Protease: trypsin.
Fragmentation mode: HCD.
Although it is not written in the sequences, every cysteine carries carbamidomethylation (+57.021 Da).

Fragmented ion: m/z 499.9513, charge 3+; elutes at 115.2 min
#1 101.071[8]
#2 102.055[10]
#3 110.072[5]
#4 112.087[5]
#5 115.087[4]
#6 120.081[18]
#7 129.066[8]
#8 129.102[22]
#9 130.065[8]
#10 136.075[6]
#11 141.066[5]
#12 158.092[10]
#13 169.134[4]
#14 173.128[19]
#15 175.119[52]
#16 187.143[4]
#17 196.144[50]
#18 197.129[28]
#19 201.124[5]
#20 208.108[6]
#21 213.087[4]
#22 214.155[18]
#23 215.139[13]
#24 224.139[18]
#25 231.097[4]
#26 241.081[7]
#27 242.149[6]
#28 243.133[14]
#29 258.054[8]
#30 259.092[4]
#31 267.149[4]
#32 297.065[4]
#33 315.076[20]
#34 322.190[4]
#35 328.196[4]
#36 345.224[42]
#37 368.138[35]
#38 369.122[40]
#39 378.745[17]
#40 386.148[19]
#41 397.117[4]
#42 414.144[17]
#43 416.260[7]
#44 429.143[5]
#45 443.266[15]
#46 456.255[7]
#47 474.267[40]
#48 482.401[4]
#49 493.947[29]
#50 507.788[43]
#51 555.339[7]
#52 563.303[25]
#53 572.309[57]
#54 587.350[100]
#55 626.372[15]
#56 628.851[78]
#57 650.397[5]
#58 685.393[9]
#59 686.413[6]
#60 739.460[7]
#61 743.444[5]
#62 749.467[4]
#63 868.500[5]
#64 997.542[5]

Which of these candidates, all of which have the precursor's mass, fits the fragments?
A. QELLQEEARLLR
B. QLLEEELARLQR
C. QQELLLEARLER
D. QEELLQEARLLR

Choose B, QLLEEELARLQR. Matching b and y ions: 3 for A, 9 for B, 2 for C and 3 for D.

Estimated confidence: 0.99
Peak annotations: 101.071 -> a1, 102.055 -> E immonium, 112.087 -> R-NH3 immonium, 158.092 -> y1-NH3, 175.119 -> y1, 214.155 -> a2, 215.139 -> internal LE-CO, 224.139 -> b2-H2O, 231.097 -> internal EE-CO, 241.081 -> internal EE-H2O, 242.149 -> b2, 243.133 -> internal LE, 259.092 -> internal EE, 378.745 -> y6^2, 416.260 -> y3, 443.266 -> y7^2, 493.947 -> parent-H2O^3, 507.788 -> y8^2, 555.339 -> y4-NH3, 563.303 -> y9-H2O^2, 572.309 -> y9^2, 626.372 -> y5-NH3, 628.851 -> y10^2, 685.393 -> y11^2, 739.460 -> y6-NH3, 868.500 -> y7-NH3, 997.542 -> y8-NH3